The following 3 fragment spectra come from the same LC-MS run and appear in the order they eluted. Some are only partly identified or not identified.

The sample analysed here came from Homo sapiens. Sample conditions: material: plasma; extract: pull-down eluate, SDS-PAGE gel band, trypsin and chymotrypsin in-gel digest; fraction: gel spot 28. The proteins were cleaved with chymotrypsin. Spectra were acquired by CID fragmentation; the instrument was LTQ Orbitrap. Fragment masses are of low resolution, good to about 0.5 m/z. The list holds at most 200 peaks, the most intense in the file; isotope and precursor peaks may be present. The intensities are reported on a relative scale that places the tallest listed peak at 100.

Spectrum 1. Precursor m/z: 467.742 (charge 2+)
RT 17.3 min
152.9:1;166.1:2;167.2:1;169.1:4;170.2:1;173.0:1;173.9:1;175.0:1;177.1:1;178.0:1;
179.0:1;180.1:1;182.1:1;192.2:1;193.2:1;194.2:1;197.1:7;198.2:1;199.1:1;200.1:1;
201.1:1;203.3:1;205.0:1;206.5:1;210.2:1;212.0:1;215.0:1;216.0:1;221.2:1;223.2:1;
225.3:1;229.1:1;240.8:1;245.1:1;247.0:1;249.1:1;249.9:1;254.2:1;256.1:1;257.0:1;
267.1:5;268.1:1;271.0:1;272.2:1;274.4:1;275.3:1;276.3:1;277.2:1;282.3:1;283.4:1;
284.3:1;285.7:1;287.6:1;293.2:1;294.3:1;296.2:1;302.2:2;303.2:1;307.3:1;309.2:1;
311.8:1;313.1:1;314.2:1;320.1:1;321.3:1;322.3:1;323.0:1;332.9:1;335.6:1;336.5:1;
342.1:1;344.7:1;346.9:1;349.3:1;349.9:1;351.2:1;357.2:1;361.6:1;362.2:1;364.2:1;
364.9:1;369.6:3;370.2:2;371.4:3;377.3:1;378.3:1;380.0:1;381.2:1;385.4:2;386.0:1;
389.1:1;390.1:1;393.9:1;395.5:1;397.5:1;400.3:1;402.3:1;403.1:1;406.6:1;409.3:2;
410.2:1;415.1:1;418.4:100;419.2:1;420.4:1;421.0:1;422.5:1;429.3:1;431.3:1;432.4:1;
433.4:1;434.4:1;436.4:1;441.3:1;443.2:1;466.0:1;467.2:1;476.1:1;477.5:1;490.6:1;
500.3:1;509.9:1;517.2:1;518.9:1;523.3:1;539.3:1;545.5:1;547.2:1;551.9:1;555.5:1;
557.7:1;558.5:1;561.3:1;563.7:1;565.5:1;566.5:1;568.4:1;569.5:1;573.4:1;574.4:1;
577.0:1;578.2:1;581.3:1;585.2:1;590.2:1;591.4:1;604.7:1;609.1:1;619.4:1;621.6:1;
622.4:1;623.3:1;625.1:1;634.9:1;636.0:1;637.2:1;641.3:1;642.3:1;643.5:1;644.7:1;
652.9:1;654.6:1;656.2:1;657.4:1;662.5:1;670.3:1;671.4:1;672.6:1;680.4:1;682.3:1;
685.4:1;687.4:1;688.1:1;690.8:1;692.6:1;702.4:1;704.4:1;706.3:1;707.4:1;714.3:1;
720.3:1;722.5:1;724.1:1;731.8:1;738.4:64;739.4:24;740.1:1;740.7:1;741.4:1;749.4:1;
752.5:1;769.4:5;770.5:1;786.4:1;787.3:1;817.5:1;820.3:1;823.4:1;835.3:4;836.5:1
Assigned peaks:
y1 166.1
y6 738.4
y6^2+ 369.6
y7 835.3
y7^2+ 418.4
b2 197.1
b7 769.4
a2 169.1
y6 iso1 739.4
b7 iso1 770.5
y7 iso1 836.5
Assignment: VPPRDGFF (99%)
Bond coverage: 3 of 7; Observed mass: 933.469 Da

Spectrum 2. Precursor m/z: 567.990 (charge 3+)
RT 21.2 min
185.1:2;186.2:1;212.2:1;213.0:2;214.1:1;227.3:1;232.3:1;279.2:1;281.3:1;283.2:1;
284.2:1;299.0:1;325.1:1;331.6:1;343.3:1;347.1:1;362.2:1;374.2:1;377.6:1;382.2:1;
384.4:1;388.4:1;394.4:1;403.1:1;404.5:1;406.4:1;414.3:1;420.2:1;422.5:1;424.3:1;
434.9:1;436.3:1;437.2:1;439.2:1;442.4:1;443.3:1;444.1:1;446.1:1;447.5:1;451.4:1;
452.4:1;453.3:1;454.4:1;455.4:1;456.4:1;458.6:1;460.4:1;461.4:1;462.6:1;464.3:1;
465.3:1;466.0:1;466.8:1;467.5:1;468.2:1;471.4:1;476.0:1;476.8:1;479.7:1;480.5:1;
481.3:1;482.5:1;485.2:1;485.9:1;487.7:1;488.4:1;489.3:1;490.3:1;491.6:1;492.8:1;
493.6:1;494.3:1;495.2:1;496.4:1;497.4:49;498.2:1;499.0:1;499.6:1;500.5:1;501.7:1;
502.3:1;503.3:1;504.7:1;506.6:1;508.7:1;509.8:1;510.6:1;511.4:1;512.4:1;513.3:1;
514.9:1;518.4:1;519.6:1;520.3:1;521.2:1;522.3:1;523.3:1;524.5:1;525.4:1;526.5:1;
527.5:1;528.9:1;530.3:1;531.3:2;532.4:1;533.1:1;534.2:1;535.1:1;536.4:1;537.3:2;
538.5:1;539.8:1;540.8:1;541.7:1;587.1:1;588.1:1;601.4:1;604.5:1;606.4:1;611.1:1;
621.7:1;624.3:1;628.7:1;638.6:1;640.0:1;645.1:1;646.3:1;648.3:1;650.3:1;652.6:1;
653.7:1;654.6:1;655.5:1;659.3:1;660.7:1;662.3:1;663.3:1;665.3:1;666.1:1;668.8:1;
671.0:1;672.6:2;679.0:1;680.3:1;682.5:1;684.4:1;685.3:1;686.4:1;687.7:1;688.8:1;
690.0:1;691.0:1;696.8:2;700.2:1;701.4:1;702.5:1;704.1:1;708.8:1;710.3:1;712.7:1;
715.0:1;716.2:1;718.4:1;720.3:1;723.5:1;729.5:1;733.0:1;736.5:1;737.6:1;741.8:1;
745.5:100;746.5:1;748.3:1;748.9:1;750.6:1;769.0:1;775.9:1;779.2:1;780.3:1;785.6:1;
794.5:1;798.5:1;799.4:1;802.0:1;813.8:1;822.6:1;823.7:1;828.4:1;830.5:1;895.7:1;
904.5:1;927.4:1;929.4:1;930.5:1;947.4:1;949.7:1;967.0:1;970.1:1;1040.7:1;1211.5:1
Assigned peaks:
y13^2+ 745.5
y13^3+ 497.4
b2 213.0
Assignment: VLPNFEVKITPGKPY (60%)
Observed mass: 1700.948 Da

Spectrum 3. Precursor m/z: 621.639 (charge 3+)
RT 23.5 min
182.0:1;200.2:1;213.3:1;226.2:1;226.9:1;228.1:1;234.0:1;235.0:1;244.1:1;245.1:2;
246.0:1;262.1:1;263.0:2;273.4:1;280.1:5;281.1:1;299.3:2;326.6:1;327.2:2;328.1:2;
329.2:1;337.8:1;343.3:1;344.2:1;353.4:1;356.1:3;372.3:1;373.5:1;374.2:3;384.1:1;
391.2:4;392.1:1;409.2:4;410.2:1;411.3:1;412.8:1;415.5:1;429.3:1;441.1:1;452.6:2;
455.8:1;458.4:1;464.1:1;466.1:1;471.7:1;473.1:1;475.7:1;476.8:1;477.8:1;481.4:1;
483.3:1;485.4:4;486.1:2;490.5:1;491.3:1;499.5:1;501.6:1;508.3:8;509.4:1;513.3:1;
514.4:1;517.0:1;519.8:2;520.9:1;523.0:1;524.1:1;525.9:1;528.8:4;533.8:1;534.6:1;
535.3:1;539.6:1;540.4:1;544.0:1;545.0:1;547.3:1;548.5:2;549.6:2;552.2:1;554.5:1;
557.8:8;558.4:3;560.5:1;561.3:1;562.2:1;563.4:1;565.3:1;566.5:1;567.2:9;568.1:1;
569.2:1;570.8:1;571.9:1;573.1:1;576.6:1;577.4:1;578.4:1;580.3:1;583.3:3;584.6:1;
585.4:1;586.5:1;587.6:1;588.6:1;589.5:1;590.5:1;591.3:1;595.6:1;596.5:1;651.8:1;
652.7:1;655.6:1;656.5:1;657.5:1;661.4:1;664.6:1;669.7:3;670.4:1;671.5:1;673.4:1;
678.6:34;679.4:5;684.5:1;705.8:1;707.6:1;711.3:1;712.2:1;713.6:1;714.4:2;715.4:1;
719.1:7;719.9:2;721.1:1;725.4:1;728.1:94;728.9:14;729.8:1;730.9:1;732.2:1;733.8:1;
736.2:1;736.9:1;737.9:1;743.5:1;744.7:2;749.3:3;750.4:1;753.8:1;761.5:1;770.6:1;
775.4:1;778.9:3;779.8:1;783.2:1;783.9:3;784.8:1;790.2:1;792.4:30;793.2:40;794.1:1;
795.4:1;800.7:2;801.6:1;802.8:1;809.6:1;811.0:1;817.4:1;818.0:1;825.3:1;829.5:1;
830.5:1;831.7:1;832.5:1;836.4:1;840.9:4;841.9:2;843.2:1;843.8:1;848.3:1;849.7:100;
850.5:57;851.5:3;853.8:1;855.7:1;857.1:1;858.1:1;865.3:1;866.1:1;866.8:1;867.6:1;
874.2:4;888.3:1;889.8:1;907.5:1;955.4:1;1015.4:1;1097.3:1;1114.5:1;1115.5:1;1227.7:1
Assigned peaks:
y2 280.1
y3 409.2
y6 749.3
b10^2+ 557.8
b12^2+ 678.6
b13^2+ 728.1
b14^2+ 792.4
b15^2+ 849.7
y2-NH3 263.0
y3-H2O 391.2
y3 iso1 410.2
y6 iso1 750.4
Assignment: SKHQDFNSAVQLVENF (99%)
Bond coverage: 5 of 15; Observed mass: 1861.895 Da